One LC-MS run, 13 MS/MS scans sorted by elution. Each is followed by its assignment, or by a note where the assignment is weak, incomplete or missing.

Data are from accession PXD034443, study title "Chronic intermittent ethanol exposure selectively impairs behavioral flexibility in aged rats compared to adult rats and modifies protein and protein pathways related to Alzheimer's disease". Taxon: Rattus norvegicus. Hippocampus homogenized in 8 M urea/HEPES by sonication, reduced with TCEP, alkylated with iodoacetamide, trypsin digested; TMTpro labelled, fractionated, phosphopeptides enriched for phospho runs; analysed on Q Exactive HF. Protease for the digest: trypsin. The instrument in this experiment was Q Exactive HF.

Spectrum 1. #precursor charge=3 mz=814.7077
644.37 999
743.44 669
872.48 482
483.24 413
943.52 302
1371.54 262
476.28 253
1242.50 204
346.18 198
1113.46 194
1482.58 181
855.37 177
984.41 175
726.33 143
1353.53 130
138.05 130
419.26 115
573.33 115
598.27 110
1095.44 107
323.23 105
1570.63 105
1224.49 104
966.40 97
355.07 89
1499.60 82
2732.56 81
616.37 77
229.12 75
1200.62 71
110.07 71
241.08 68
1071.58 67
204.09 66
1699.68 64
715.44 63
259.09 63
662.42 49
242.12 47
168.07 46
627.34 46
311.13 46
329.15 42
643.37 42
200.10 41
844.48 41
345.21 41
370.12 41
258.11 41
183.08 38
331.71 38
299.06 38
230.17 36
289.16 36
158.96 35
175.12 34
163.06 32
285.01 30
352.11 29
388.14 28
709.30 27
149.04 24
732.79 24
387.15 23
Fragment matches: 644.37 -> b4 | 743.44 -> b5 | 872.48 -> b6 | 483.24 -> y5 | 943.52 -> b7 | 1371.54 -> y12 | 476.28 -> b2 | 1242.50 -> y11 | 346.18 -> y4 | 1113.46 -> y10 | 1482.58 -> y13-NH3 | 855.37 -> y8 | 984.41 -> y9 | 726.33 -> y7 | 1353.53 -> y12-H2O | 419.26 -> b1 | 573.33 -> b3 | 598.27 -> y6 | 1095.44 -> y10-H2O | 1570.63 -> y14 | 1224.49 -> y11-H2O | 966.40 -> y9-H2O | 1499.60 -> y13 | 616.37 -> a4 | 229.12 -> int(VE) | 1200.62 -> b9 | 110.07 -> H immonium | 241.08 -> int(EE-H2O) | 1071.58 -> b8 | 1699.68 -> y15 | 715.44 -> a5 | 259.09 -> int(EE) | 242.12 -> y5(2+) | 627.34 -> b4-NH3 | 311.13 -> int(EAQ-H2O) | 329.15 -> int(EAQ) | 200.10 -> int(AQ) | 844.48 -> a6 | 370.12 -> int(EEE-H2O) | 258.11 -> int(QE) | 289.16 -> y3 | 175.12 -> y1 | 388.14 -> int(EEE) | 709.30 -> y7-NH3 | 387.15 -> int(QEE)
Match: [TMTpro]-NGPAVEAQEEEEEQDHGGGR
Confidence: confident

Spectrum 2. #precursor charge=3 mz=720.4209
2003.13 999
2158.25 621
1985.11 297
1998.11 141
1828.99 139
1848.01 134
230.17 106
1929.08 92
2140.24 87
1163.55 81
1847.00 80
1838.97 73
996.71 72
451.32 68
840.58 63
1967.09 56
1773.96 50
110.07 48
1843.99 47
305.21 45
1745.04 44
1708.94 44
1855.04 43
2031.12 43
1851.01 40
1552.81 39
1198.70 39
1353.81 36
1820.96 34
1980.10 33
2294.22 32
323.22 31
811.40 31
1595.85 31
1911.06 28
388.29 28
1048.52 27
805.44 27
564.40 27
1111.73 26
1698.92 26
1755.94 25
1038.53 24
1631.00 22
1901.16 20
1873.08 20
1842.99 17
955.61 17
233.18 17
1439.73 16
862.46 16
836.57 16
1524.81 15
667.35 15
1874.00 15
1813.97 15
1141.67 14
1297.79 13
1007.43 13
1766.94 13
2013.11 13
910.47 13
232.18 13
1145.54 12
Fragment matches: 1163.55 -> b8 | 996.71 -> y3 | 451.32 -> y1 | 305.21 -> cleaved tag | 1708.94 -> b10 | 1595.85 -> b9 | 1048.52 -> b7 | 805.44 -> b4 | 564.40 -> y2 | 1111.73 -> y4 | 1901.16 -> y9 | 862.46 -> b5 | 1297.79 -> y6 | 1145.54 -> b8-H2O
Match: EENK[TMTpro]GGEDK[TMTpro]LK[TMTpro]
Confidence: probable

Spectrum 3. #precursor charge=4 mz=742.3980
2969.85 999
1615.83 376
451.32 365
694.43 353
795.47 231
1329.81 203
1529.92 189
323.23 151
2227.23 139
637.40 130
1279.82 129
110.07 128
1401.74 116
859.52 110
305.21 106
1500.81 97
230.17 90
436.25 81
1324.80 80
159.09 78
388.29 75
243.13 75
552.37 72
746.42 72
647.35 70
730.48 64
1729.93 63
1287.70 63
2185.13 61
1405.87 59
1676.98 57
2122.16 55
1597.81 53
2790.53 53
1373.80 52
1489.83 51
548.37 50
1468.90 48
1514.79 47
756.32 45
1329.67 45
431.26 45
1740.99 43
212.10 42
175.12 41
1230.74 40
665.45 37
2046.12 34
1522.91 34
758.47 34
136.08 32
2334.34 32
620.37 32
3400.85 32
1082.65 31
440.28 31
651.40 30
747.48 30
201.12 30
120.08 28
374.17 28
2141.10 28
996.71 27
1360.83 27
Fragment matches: 451.32 -> y1 | 795.47 -> y4 | 637.40 -> y2 | 859.52 -> b5 | 305.21 -> cleaved tag | 159.09 -> W immonium | 730.48 -> b4 | 1597.81 -> b12-NH3 | 758.47 -> int(PVK[TMTpro]E) | 620.37 -> y2-NH3
Match: TPVK[TMTpro]EPNSENVDISSGGGVTGWK[TMTpro]
Confidence: probable

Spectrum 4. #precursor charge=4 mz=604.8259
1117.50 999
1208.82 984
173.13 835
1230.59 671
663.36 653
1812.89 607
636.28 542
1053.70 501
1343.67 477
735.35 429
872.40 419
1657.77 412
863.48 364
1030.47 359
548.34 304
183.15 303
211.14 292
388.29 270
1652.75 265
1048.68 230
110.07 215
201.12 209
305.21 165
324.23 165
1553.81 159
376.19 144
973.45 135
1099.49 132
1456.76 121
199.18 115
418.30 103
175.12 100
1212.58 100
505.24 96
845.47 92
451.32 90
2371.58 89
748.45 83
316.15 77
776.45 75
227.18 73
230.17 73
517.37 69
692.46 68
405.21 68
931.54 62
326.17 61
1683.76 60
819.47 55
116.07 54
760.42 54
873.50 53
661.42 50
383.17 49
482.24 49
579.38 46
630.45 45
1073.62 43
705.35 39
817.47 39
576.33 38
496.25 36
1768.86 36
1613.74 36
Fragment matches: 1117.50 -> y11 | 173.13 -> a2 | 1230.59 -> y12 | 663.36 -> int(DK[TMTpro]D) | 636.28 -> y6 | 1343.67 -> y13 | 735.35 -> y7 | 872.40 -> y8 | 863.48 -> b5 | 1030.47 -> y10 | 548.34 -> int(DK[TMTpro]) | 183.15 -> int(PL-CO) | 211.14 -> int(PL) | 110.07 -> H immonium | 201.12 -> b2 | 305.21 -> cleaved tag | 324.23 -> int(PLL) | 1553.81 -> y15 | 376.19 -> y4 | 973.45 -> y9 | 1099.49 -> y11-H2O | 1456.76 -> y14 | 199.18 -> int(LL-CO) | 175.12 -> y1 | 1212.58 -> y12-H2O | 505.24 -> y5 | 845.47 -> b5-H2O | 748.45 -> b4 | 316.15 -> b3 | 776.45 -> int(LDK[TMTpro]D) | 227.18 -> int(LL) | 326.17 -> int(DPL) | 760.42 -> int(DK[TMTpro]DP) | 661.42 -> int(LDK[TMTpro]) | 383.17 -> int(SGTH) | 1073.62 -> b7
Match: SLDK[TMTpro]DPLLLSGTHVMEGSGR
Confidence: confident

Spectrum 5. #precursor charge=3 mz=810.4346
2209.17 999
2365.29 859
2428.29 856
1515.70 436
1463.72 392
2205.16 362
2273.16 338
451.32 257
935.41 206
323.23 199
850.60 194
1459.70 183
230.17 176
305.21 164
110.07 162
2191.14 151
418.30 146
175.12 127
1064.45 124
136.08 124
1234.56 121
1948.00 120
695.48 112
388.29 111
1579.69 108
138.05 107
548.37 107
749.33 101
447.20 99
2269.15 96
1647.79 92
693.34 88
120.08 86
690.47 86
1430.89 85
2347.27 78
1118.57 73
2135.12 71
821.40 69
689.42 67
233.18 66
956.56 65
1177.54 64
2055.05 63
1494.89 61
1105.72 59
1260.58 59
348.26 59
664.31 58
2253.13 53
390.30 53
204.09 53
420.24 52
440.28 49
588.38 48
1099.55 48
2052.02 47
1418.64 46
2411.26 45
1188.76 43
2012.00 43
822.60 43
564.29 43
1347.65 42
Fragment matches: 1515.70 -> y13-CH4SO | 935.41 -> y7 | 850.60 -> b2 | 305.21 -> cleaved tag | 418.30 -> b1 | 175.12 -> y1 | 1064.45 -> y8 | 1948.00 -> y14-CH4SO | 1579.69 -> y13 | 749.33 -> y6 | 447.20 -> y3-NH3 | 1430.89 -> b8-CH4SO | 1177.54 -> y9 | 1494.89 -> b8 | 1105.72 -> b5 | 1260.58 -> y10-CH4SO | 390.30 -> a1 | 1418.64 -> y12-CH4SO | 1188.76 -> b6-CH4SO | 2012.00 -> y14 | 822.60 -> a2
Match: [TMTpro]-LK[TMTpro]PGTM[Oxidation]IEWGNNW[Dioxidation]AR
Confidence: unlikely

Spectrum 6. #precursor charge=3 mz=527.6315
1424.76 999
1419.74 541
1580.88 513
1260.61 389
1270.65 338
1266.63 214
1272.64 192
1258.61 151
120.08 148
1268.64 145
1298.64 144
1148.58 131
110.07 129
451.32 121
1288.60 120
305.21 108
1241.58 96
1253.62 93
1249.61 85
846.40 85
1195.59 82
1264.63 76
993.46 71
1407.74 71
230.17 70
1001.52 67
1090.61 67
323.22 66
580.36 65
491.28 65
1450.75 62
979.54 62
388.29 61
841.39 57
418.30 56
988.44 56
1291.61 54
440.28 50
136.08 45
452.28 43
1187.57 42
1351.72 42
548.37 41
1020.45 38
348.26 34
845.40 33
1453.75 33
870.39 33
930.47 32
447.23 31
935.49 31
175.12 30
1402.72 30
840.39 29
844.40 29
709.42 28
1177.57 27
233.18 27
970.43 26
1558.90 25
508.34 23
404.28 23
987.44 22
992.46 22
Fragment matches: -
Match: unidentified

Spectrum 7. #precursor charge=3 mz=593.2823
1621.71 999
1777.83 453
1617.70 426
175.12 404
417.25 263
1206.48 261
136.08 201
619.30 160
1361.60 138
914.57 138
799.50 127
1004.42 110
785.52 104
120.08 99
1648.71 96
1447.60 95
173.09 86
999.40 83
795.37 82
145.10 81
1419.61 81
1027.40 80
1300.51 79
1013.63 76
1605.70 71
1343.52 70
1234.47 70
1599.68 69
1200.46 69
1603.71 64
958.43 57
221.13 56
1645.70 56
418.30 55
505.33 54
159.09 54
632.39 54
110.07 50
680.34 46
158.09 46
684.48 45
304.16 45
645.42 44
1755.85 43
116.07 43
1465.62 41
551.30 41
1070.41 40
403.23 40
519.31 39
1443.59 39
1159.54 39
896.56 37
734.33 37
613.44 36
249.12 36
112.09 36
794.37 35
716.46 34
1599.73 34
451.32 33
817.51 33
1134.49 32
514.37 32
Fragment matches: 1777.83 -> precursor | 175.12 -> y1 | 417.25 -> y3 | 619.30 -> y5 | 1361.60 -> b9 | 1343.52 -> y11-NH3 | 1603.71 -> b11 | 418.30 -> b1 | 505.33 -> b2 | 159.09 -> W immonium | 158.09 -> y1-NH3 | 304.16 -> y2 | 1070.41 -> y9-NH3 | 1159.54 -> b7 | 734.33 -> y6 | 112.09 -> R-NH3 immonium
Match: [TMTpro]-ISWAMEDSDLER with a sodium ion in place of a proton (+21.982 Da); the site is not settled
Confidence: probable

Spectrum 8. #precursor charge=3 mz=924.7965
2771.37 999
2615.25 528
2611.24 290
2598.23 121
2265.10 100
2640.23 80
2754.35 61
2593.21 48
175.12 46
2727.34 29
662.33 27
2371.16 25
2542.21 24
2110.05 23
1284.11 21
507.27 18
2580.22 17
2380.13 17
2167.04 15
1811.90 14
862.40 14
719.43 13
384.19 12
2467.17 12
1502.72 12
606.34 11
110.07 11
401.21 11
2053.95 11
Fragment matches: -
Match: unassigned

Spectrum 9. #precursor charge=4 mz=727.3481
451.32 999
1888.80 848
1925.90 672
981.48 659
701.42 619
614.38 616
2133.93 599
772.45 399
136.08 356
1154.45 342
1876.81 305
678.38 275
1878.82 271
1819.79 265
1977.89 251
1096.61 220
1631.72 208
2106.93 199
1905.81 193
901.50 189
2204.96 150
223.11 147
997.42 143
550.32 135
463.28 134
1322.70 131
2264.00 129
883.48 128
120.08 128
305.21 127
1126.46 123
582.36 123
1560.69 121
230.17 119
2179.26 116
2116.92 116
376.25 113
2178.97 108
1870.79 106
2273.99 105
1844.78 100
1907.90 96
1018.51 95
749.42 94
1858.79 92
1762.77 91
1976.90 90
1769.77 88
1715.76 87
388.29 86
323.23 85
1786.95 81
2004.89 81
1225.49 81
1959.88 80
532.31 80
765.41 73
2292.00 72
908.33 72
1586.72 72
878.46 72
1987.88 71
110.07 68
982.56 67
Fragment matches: 451.32 -> y1 | 1888.80 -> b16-H2O | 1925.90 -> y15 | 981.48 -> b7 | 701.42 -> y3 | 614.38 -> y2 | 772.45 -> y4 | 136.08 -> Y immonium | 678.38 -> b4 | 1819.79 -> b15 | 1631.72 -> b13 | 901.50 -> y5 | 550.32 -> b3 | 463.28 -> b2 | 883.48 -> y5-H2O | 305.21 -> cleaved tag | 1560.69 -> b12 | 2116.92 -> b18-H2O | 376.25 -> b1 | 1907.90 -> y15-H2O | 1762.77 -> b14 | 1715.76 -> y13 | 532.31 -> b3-H2O | 765.41 -> b5 | 1987.88 -> b17-H2O | 982.56 -> y6-H2O
Match: [TMTpro]-ASSQSTDPLEAMAMGSVEASYK[TMTpro] with a calcium ion in place of two protons (+37.947 Da) (unlocalised)
Confidence: probable

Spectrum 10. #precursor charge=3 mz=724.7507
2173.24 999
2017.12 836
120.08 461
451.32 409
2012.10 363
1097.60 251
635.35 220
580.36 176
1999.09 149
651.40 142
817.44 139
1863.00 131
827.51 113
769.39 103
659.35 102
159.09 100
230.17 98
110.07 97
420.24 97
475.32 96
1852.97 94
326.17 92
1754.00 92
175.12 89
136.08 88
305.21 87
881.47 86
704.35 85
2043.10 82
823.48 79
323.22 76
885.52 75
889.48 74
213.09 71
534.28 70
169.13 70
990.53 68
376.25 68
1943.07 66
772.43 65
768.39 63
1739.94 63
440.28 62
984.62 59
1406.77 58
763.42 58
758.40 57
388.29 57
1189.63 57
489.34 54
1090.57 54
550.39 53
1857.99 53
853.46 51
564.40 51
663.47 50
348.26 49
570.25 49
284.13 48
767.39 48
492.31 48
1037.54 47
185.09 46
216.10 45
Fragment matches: -
Match: none found

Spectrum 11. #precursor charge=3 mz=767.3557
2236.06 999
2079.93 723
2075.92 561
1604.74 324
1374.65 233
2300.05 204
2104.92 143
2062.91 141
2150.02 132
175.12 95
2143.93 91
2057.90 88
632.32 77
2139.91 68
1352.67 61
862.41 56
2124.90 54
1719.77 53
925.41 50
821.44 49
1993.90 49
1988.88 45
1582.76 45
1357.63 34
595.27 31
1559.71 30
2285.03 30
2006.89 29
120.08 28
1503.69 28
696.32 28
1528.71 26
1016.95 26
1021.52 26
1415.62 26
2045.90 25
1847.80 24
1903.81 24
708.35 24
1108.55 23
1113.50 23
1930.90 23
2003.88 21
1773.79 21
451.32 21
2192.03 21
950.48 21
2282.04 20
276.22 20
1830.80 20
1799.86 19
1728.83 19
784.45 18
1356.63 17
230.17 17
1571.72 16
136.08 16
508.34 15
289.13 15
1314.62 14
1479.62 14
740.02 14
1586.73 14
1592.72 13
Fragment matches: 1604.74 -> y14 | 2300.05 -> precursor | 175.12 -> y1 | 632.32 -> b3-CH4SO | 1352.67 -> y12 | 1719.77 -> y15 | 821.44 -> y7 | 595.27 -> y5 | 120.08 -> F immonium | 1503.69 -> y13 | 696.32 -> b3 | 1528.71 -> b11-CH4SO | 1021.52 -> y9 | 1415.62 -> b10-CH4SO | 708.35 -> y6 | 1108.55 -> y10 | 1930.90 -> b15-CH4SO | 950.48 -> y8 | 1830.80 -> y16-H2O | 1799.86 -> b14-CH4SO | 1728.83 -> b13-CH4SO | 289.13 -> y2-NH3 | 1479.62 -> b10 | 1586.73 -> y14-H2O | 1592.72 -> b11
Match: [TMTpro]-M[Oxidation]EDTEPFSAELLSAMMR with a sodium ion in place of a proton (+21.982 Da) (unlocalised)
Confidence: probable

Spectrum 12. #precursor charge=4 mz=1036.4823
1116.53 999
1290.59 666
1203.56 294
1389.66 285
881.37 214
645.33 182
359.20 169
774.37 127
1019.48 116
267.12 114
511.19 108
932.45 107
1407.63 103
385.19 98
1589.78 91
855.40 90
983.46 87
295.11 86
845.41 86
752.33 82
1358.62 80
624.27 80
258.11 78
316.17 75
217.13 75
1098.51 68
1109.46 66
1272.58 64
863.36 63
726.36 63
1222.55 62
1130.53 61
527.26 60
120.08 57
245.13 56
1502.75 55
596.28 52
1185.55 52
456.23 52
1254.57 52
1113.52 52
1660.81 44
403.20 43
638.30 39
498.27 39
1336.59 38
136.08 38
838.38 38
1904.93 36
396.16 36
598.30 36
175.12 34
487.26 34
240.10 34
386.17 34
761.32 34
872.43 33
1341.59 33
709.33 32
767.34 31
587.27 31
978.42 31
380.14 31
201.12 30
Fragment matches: 1116.53 -> y11 | 1290.59 -> y13 | 1203.56 -> y12 | 1389.66 -> y14 | 881.37 -> b7 | 645.33 -> y6 | 359.20 -> y3 | 774.37 -> y7 | 1019.48 -> y10 | 267.12 -> a2 | 511.19 -> b4 | 932.45 -> y9 | 1407.63 -> b12 | 1589.78 -> y16 | 295.11 -> b2 | 845.41 -> y8 | 752.33 -> b6 | 624.27 -> b5 | 258.11 -> int(QE) | 316.17 -> int(PFA) | 217.13 -> int(PF-CO) | 1098.51 -> y11-H2O | 1109.46 -> b9 | 1272.58 -> y13-H2O | 863.36 -> b7-H2O | 1222.55 -> b10 | 527.26 -> int(PMLNA) | 120.08 -> F immonium | 245.13 -> int(PF) | 1502.75 -> y15 | 596.28 -> a5 | 1185.55 -> y12-H2O | 456.23 -> int(PMLN) | 1660.81 -> y17 | 403.20 -> int(PFAS) | 1336.59 -> b11 | 136.08 -> Y immonium | 1904.93 -> y19 | 396.16 -> b3 | 598.30 -> int(PMLNAA) | 175.12 -> y1 | 487.26 -> y4 | 240.10 -> int(QE-H2O) | 386.17 -> int(QEQ) | 978.42 -> b8 | 380.14 -> int(YTD) | 201.12 -> int(SL)
Match: MYTDIQEPMLNAAQEQFGGNPFASLVSSPSSAEGTQPSR
Confidence: confident

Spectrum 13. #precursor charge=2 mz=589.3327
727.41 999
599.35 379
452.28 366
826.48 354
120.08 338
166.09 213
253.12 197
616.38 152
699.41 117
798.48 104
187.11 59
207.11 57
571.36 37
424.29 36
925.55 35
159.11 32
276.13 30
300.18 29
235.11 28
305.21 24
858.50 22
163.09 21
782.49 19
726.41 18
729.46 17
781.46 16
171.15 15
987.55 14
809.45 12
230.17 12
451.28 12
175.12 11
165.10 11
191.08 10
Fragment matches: 727.41 -> b3 | 599.35 -> b2 | 452.28 -> b1 | 826.48 -> b4 | 120.08 -> F immonium | 166.09 -> y1 | 253.12 -> y2 | 699.41 -> a3 | 798.48 -> a4 | 187.11 -> int(VS) | 571.36 -> a2 | 424.29 -> a1 | 925.55 -> b5 | 159.11 -> int(VS-CO) | 276.13 -> int(FQ) | 235.11 -> y2-H2O | 305.21 -> cleaved tag | 809.45 -> b4-NH3
Match: [TMTpro]-FFQVVSF
Confidence: confident